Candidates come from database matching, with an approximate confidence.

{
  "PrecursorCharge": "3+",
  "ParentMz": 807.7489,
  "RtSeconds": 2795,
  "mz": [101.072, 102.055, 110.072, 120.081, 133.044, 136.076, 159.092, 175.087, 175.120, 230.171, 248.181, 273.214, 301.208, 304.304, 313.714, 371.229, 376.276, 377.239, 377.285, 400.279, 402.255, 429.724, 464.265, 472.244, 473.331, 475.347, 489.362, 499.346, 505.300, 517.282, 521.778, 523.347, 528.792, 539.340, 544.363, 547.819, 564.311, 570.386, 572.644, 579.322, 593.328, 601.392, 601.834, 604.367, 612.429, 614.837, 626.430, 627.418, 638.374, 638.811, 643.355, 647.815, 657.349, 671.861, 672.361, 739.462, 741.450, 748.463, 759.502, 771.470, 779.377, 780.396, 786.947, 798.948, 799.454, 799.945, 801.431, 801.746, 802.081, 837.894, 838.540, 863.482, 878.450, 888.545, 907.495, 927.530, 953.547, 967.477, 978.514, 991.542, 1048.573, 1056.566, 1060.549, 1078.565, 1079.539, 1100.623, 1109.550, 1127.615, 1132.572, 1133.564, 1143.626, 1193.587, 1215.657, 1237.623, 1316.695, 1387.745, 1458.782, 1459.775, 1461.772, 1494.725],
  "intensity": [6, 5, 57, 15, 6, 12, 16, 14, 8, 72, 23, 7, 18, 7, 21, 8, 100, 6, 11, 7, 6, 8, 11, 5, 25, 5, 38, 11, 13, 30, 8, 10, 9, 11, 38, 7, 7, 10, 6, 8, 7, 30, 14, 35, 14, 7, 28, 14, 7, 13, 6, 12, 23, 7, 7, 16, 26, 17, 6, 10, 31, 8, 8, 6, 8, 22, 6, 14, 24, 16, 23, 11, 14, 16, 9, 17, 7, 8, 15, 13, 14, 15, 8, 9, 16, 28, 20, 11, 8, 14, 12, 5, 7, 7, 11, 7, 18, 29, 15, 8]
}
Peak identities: 102.055 [Imm-E]; 110.072 [Imm-H]; 120.081 [Imm-F]; 159.092 [Imm-W]; 230.171 [whole tag]; 313.714 [y3^2+]; 371.229 [y4^2+]; 376.276 [y1]; 377.239 [b1]; 464.265 [y5^2+]; 489.362 [y2]; 505.300 [b3]; 528.792 [y6^2+]; 564.311 [y7^2+]; 604.367 [b4]; 614.837 [y8^2+]; 626.430 [y3]; 671.861 [y9^2+]; 672.361 [y9^2+ isotope]; 741.450 [y4]; 801.746 [prec-H2O^3+]; 802.081 [prec-NH3^3+]; 907.495 [b6]; 927.530 [y5]; 1056.566 [y6]; 1079.539 [b8]; 1127.615 [y7]; 1193.587 [b9]; 1494.725 [b12]
Candidate: (tmt)-FGAVW(ox)TGDNTAEWDHLK(tmt) (0.75)

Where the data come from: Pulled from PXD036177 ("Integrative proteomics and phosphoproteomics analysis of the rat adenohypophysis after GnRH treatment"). Sampled organism(s): Rattus norvegicus. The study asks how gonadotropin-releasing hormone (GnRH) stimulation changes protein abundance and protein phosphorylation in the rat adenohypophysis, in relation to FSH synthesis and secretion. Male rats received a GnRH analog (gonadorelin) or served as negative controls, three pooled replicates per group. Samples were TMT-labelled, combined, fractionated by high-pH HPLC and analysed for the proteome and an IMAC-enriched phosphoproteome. Recorded for this sample: material: adenohypophysis; multiplexed conditions: negative control and GnRH (gonadorelin) treated. Digestion: trypsin. Mass spectrometer Q Exactive HF, fragmentation HCD.